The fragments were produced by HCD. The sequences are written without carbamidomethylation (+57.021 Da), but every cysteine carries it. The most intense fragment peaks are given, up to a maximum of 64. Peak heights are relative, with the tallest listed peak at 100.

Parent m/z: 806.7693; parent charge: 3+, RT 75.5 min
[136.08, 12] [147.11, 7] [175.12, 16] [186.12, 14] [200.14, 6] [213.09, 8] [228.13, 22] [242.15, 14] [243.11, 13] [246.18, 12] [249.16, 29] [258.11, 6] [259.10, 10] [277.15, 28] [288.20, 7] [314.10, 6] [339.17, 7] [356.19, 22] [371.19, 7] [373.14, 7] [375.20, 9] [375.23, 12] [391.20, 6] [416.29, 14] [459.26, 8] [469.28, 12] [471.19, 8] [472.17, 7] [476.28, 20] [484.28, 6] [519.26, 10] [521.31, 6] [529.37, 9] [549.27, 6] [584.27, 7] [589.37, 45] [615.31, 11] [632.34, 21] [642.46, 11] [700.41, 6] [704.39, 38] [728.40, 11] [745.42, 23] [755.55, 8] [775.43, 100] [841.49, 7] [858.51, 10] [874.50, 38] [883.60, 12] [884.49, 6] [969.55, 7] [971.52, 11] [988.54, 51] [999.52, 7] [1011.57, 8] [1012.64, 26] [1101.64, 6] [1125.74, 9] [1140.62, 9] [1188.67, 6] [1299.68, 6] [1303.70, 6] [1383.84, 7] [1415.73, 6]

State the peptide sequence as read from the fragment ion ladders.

The precursor is at m/z 806.7693, its charge is 3+, and its neutral mass is 2417.286 Da.

y series, reading in from the C-terminus, initial value water plus a proton (19.018):
y1 175.12: +156.10 = R
y2 288.20: +113.08 = L/I
y3 375.23: +87.03 = S
y4 476.28: +101.05 = T
y5 589.37: +113.09 = L/I
y6 704.39: +115.02 = D
y7 775.43: +71.04 = A
y8 874.50: +99.07 = V
y9 988.54: +114.04 = N
y10 1101.64: +113.10 = L/I
y11 1188.67: +87.03 = S
Gap from the last y ion to MH+: 1229.62 = an unresolved gap

b ladder (N-terminus first), start = proton (1.007):
b2 277.15: +276.14 = a gap that may be L/I + Y (this step gives no order)
b 632.34: +355.19 = an unresolved gap
b 745.42: +113.08 = L/I
b 858.51: +113.09 = L/I

The complement of y 1188.67 lies 372.12 from b 858.51: an unresolved gap

These steps get as far as (276.14 Da)(355.19 Da)LL(372.12 Da)SLNVADLTSLR, leaving the gaps open. Any L could be I.

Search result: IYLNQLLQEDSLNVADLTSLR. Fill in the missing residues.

- IY: calculated 276.147, observed 276.14
- LNQ: calculated 355.186, observed 355.19
- QED: calculated 372.128, observed 372.12
Its calculated mass is 2417.280 Da, and the precursor gives 2417.286.

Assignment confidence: 99%
Marked peaks: 136.08 -> immonium Y; 175.12 -> y1; 200.14 -> int LN-CO; 228.13 -> int LN; 242.15 -> int QL; 243.11 -> int NQ; 249.16 -> a2; 258.11 -> int QE; 277.15 -> b2; 288.20 -> y2; 356.19 -> int LNQ; 371.19 -> int LQE; 373.14 -> int QED; 375.23 -> y3; 391.20 -> int YLN; 459.26 -> y4-NH3; 469.28 -> int LNQL; 476.28 -> y4; 484.28 -> int LLQE; 519.26 -> int YLNQ; 589.37 -> y5; 615.31 -> b5-NH3; 632.34 -> b5; 704.39 -> y6; 728.40 -> b6-NH3; 745.42 -> b6; 775.43 -> y7; 858.51 -> b7; 874.50 -> y8; 971.52 -> y9-NH3; 988.54 -> y9; 1101.64 -> y10; 1188.67 -> y11